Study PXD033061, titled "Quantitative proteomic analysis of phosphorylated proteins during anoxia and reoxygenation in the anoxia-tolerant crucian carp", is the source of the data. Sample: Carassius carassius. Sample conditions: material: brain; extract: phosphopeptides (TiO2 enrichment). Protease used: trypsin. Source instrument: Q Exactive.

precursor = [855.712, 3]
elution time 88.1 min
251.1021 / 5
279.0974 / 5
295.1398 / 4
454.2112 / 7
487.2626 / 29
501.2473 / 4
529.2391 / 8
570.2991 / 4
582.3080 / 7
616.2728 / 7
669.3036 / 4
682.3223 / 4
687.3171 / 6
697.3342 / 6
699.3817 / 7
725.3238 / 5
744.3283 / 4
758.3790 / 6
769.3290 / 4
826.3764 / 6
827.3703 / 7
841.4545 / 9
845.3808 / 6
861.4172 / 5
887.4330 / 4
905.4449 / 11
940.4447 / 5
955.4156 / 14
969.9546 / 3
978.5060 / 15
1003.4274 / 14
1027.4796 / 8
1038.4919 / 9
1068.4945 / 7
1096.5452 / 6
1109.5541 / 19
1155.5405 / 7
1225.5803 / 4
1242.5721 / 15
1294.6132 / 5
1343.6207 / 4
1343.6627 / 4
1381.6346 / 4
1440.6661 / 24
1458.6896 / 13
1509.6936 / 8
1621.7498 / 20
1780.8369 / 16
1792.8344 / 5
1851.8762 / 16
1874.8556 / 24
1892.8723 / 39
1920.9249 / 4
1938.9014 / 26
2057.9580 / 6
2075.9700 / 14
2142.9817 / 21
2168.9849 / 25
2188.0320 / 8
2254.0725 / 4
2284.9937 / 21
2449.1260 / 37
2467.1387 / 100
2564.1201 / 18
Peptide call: DYLHSAGTIS[Phospho]PTSSLEEDKC[Carbamidomethyl]FK
Certainty: 0.98
PTMs: phosphorylation on S10 and carbamidomethylation on C20 | Share of listed intensity explained: 35% | Bond coverage: 17 of 21 | Observed mass: 2564.114 Da | Order not fixed by the main ion series: D1-Y2, I9-S10, C20-K22
Peak labels: 251.1021 = a2 | 279.0974 = b2 | 454.2112 = y3 | 501.2473 = a4 | 529.2391 = b4 | 582.3080 = y4 | 616.2728 = b5 | 669.3036 = b6-18 | 687.3171 = b6 | 697.3342 = y5 | 725.3238 = y19(3+) | 744.3283 = b7 | 826.3764 = y6 | 827.3703 = b8-18 | 845.3808 = b8 | 940.4447 = b9-18 | 955.4156 = y7 | 969.9546 = y18-98(2+) | 1027.4796 = b10-98 | 1038.4919 = y19-98(2+) | 1068.4945 = y8 | 1155.5405 = y9 | 1225.5803 = b12-98 | 1242.5721 = y10 | 1343.6207 = y11 | 1440.6661 = y12 | 1509.6936 = y13-98 | 1780.8369 = y16-98 | 1851.8762 = y17-98 | 1938.9014 = y18-98 | 2075.9700 = y19-98